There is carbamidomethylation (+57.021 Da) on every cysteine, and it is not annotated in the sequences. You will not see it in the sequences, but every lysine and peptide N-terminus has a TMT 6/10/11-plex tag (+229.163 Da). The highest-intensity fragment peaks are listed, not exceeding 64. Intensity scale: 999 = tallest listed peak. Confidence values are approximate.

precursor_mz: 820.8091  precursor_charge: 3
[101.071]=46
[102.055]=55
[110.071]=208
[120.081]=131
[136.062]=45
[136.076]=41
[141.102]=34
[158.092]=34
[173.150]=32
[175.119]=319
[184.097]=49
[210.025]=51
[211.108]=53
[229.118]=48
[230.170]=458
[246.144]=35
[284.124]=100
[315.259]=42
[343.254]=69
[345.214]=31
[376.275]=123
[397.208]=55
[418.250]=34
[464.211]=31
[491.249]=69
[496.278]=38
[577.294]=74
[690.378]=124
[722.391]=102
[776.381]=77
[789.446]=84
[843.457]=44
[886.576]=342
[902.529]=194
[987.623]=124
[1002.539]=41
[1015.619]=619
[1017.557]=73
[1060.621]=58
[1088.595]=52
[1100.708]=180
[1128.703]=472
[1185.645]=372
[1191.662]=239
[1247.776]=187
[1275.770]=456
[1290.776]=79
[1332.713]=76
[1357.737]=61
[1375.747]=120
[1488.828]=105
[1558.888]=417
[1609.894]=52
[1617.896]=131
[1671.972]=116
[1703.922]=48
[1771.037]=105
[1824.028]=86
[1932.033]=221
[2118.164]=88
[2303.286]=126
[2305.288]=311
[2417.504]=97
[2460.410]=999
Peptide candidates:
1. IAKDEIFPADLVLLSSDR (0.99)
Mods: only the fixed ones; Molecular formula: C106[13C]8H188N24[15N]2O33; Theoretical neutral mass: 2459.4041 Da; Mass error: +0.5 ppm; Cleavages seen: 13 of 17; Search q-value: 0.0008; Observed mass: 2459.405 Da
Fragment annotation: 102.06 imm E, 120.08 imm F, 158.09 y1-NH3+, 175.12 y1+, 229.12 internal DL, 230.17 intact tag, 284.12 internal PAD, 315.26 a1+, 343.25 b1+, 397.21 internal PADL, 464.21 y4+, 496.28 internal PADLV, 577.29 y5+, 690.38 y6+, 789.45 y7+, 886.58 b4+, 902.53 y8+, 987.62 a5+, 1015.62 b5+, 1017.56 y9+, 1088.60 y10+, 1100.71 a6+, 1128.70 b6+, 1185.65 y11+, 1247.78 a7+, 1275.77 b7+, 1332.71 y12+, 1558.89 b10+, 1671.97 b11+, 1771.04 b12+, 2118.16 y17+, 2460.41 p+

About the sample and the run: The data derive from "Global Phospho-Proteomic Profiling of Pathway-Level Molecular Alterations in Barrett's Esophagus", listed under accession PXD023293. The sample analysed here came from Homo sapiens. The digestion used trypsin. Measured on Q Exactive HF-X. Processing: isotope clusters collapsed and converted to charge 1; other peaks left as measured.